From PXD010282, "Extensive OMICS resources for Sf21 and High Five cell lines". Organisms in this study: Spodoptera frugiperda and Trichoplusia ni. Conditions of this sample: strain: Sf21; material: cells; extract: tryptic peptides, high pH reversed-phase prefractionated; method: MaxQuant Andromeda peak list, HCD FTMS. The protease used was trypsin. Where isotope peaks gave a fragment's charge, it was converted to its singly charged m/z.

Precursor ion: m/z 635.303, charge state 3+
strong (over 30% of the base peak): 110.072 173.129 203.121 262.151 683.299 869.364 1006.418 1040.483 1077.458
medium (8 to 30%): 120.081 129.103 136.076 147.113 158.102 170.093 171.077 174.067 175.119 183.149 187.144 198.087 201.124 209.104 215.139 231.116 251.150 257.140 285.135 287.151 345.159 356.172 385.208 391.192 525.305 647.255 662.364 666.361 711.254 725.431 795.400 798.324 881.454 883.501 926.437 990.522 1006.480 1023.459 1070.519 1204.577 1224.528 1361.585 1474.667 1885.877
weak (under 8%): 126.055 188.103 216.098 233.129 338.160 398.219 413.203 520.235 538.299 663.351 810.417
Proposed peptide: QSTLLHFAHADYEESR [firm]
Mods: none | Theoretical neutral mass: 1902.8860 Da | Bond coverage: 13 of 15 | Precursor neutral mass: 1902.887 Da
Matched peaks:
- immonium H, 110.072
- y8, 1006.418
- y7, 869.364
- y5, 683.299
- y2, 262.151
- y9, 1077.458
- y11, 1361.585
- y10, 1224.528
- y6, 798.324
- y1, 175.119
- b6-H2O, 662.364
- immonium F, 120.081
- internal-HF, 285.135
- immonium Y, 136.076
- internal-LH, 251.150
- internal-HF-CO, 257.140
- internal-HFA, 356.172
- b8-NH3, 881.454
- y12, 1474.667
- b5-H2O, 525.305
- b11-NH3, 1204.577
- internal-TL, 215.139
- b2-H2O, 198.087
- internal-AH, 209.104
- y3, 391.192
- internal-TL-CO, 187.144
- b2, 216.098
- b7-NH3, 810.417
- b6-NH3, 663.351
- b4-NH3, 413.203
- internal-LHF, 398.219
- y4, 520.235
- a2, 188.103